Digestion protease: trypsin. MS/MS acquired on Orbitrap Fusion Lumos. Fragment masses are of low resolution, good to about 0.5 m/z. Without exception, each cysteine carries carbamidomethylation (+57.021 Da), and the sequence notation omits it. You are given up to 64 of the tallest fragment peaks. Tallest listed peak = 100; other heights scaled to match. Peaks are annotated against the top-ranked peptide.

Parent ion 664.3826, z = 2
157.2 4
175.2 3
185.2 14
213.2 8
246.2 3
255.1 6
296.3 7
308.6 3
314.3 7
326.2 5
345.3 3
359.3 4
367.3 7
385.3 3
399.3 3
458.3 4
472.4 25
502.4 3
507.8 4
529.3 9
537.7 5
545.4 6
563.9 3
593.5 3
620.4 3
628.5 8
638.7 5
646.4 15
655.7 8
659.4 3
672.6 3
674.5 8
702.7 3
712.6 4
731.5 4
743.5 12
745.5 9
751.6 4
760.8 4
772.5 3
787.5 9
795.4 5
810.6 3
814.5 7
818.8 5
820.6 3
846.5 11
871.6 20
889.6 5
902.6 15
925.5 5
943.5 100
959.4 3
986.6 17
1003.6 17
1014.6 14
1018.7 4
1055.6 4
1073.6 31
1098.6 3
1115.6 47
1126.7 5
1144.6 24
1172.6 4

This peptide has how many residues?
A total of 13 residues.

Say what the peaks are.
- 175.2: y1
- 359.3: y3
- 545.4: y5
- 646.4: y6
- 745.5: y7
- 846.5: y8
- 943.5: y9
- 472.4: y9^2
- 1014.6: y10
- 507.8: y10^2
- 1115.6: y11
- 213.2: b2
- 314.3: b3
- 385.3: b4
- 157.2: y1-H2O
- 925.5: y9-H2O
- 1098.6: y11-NH3
- 296.3: b3-H2O
- 367.3: b4-H2O
- 185.2: a2

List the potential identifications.
LVTAPTVTADAIR
Conf.: 99%

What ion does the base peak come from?
That peak, m/z 943.5, is y9: the last 9 residues (PTVTADAIR), charge 1+.

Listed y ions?
y1, y3, y5, y6, y7, y8, y9, y10 and y11.

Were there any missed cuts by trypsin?
No site was missed.